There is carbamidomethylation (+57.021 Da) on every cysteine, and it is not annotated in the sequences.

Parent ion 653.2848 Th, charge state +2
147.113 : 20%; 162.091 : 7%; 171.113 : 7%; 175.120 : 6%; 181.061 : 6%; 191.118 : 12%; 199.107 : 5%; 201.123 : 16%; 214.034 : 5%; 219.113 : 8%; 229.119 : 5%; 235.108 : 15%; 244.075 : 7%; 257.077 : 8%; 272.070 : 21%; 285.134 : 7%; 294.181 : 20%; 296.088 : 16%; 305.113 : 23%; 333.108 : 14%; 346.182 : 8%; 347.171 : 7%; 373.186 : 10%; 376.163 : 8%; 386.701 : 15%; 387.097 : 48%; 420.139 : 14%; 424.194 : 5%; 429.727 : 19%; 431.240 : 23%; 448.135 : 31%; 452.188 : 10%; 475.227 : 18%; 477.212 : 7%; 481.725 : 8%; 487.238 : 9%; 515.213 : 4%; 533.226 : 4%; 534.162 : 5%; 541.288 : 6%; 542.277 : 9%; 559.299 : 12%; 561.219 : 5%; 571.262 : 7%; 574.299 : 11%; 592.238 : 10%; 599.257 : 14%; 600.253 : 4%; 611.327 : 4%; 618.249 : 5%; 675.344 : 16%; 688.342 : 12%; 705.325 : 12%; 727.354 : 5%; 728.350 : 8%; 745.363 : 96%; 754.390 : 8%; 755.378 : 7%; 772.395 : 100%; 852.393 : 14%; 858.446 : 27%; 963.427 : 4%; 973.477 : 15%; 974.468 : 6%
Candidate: [Gln->pyro-Glu]-QCDFPTVENGR
Confidence: good, 90%
Chemical formula: C54H80N16O20S
Intensity explained: 29%
Bond coverage: 8 of 10
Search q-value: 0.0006
Species: Mus musculus
Order not shown by the fragments: Q1-C2, N9-G10
Marked peaks: 175.120 -> y1; 346.182 -> y3; 475.227 -> y4; 574.299 -> y5; 675.344 -> y6; 772.395 -> y7; 386.701 -> y7(2+); 272.070 -> b2; 387.097 -> b3; 534.162 -> b4; 754.390 -> y7-H2O; 244.075 -> a2

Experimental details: Derived from Mus musculus. The sample: genotype: wild type; material: platelet releasate; treatment: thrombin 0.5 U/ml; time: 5 min; sex: male. The digest was prepared with trypsin. The instrument in this experiment was Q Exactive HF; ions were fragmented by HCD.